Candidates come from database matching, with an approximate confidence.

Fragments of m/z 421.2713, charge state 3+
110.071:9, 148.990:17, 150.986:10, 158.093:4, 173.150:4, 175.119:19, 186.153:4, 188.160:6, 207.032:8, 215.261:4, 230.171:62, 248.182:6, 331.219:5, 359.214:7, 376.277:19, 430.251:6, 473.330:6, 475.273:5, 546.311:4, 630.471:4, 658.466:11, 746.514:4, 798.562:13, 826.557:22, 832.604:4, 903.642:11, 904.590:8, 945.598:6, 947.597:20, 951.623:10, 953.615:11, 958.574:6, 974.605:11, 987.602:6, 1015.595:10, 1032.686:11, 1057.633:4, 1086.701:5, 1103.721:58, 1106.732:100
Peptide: [TMT6plex]-SSAAAK[TMT6plex]LR, probability 90%
Modifications: a TMT 6/10/11-plex tag on the N-terminus and a TMT 6/10/11-plex tag on K6 | Elemental formula: C49[13C]8H102N14[15N]2O15 | Theoretical neutral mass: 1260.7920 Da | Explained intensity: 20% | Observed mass: 1260.792 Da | Residues the ladder does not order: S2-A3, A5-K6
Fragment annotation: y1-NH3 = 158.09; y1 = 175.12; intact tag = 230.17; b3 = 475.27; b4 = 546.31; y7 = 945.60; b6 = 974.61

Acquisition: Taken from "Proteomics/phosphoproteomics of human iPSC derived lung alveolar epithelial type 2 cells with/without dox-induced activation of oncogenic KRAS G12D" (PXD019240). The sample was obtained from Homo sapiens. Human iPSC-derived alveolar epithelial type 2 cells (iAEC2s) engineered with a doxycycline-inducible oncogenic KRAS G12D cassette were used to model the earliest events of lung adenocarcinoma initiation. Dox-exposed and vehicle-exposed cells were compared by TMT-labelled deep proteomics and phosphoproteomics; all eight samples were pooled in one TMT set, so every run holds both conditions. Digestion was done with trypsin. Acquired on Q Exactive HF-X. Charge deconvolution was applied to those fragments whose charge was readable.